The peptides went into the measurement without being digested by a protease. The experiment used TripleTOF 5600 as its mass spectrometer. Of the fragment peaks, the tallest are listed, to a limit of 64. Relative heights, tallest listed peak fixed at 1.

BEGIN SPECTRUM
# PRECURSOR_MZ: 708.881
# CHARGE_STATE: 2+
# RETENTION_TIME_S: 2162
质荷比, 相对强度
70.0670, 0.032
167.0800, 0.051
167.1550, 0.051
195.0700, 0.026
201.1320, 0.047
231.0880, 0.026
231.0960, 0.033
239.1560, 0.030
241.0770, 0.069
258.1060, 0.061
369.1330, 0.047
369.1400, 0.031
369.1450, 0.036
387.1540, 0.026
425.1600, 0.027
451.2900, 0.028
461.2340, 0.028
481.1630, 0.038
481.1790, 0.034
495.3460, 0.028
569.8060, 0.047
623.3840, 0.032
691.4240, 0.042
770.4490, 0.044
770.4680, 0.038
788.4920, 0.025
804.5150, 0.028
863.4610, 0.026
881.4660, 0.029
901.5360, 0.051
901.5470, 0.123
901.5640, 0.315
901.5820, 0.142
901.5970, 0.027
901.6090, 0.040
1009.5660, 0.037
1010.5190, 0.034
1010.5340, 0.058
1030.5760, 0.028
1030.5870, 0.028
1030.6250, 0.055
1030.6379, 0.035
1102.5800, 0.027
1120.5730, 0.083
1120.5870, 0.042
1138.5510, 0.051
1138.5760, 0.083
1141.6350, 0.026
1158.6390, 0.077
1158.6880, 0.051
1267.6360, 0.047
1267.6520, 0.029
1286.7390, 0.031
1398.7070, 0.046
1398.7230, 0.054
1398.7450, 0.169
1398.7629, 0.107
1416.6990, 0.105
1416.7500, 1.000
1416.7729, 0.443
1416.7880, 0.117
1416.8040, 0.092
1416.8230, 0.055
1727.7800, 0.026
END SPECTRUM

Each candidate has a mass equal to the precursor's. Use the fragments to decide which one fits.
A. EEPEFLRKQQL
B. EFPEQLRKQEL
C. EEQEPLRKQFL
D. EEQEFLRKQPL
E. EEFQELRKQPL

C

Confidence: near certain
Assigned peaks:
m/z 691.4240: y5
m/z 804.5150: y6
m/z 901.5640: y7
m/z 451.2900: y7^2+
m/z 1030.5870: y8
m/z 1158.6880: y9
m/z 387.1540: b3
m/z 1010.5340: b8
m/z 1138.5760: b9
m/z 569.8060: b9^2+
m/z 1141.6350: y9-NH3
m/z 369.1400: b3-H2O
m/z 1120.5730: b9-H2O
m/z 1267.6360: b10-H2O
m/z 231.0960: a2
m/z 1416.7500: precursor
m/z 70.0670: imm P